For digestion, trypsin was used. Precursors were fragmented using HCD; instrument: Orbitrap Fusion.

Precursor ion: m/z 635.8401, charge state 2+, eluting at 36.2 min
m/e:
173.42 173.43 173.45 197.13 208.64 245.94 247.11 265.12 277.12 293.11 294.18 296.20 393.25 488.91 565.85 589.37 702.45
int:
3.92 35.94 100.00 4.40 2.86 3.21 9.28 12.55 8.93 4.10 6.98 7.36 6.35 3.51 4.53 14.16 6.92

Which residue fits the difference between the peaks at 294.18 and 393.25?
The step is 99.07; valine (V) has residue mass 99.07 and matches it.

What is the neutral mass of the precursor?
Take the m/z, subtract 1.00728, multiply what remains by 2, and you get 1269.666 Da.

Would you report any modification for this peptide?
No.

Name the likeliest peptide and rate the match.
  EYFEIPVVFK (very strong, 99%)

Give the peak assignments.
y2 +FK = 294.18; y3 +V = 393.25; y5 +PV = 589.37; y6 +I = 702.45; b2 +EY = 293.11; a2 = 265.12; int(PVV) = 296.20

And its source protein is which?
Radical SAM superfamily protein (CD630_16840, Q186P0), residues 110 to 119.